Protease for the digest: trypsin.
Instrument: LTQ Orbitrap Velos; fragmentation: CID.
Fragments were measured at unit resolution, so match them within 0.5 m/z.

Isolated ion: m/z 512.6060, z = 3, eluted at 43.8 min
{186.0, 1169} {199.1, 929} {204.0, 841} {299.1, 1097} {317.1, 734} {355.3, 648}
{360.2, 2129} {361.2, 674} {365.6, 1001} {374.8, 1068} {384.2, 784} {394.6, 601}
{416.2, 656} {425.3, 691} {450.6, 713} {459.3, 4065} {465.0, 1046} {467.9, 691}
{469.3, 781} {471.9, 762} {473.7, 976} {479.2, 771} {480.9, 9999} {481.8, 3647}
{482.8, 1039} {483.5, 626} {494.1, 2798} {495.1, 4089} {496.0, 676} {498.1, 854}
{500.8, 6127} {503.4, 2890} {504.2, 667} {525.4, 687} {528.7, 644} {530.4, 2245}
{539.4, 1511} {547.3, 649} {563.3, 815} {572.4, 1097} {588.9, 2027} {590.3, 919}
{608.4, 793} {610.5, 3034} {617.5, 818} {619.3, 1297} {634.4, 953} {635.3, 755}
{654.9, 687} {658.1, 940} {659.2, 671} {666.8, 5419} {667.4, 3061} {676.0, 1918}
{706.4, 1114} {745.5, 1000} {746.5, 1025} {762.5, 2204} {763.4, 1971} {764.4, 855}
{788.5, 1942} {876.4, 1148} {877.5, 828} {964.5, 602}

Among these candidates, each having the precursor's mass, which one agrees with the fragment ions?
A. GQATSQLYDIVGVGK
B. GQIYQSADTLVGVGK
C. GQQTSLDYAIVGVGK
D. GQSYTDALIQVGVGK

B, that is, GQIYQSADTLVGVGK.

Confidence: confident, 99%
Ion assignments: b2 186.0, y2 204.0, b3 299.1, y4 360.2, y4 13C 361.2, b7(2+) 374.8, y5 459.3, y10(2+) or b9-18(2+) 473.7, y11-18(2+) 528.7, b10-18(2+) 530.4, b10(2+) 539.4, y6 572.4, b11(2+) 588.9, b5 590.3, b12-18(2+) 608.4, y12-18(2+) 610.5, b12(2+) 617.5, y12(2+) 619.3, b13(2+) 666.8, y13(2+) 676.0, y8 788.5, b9 964.5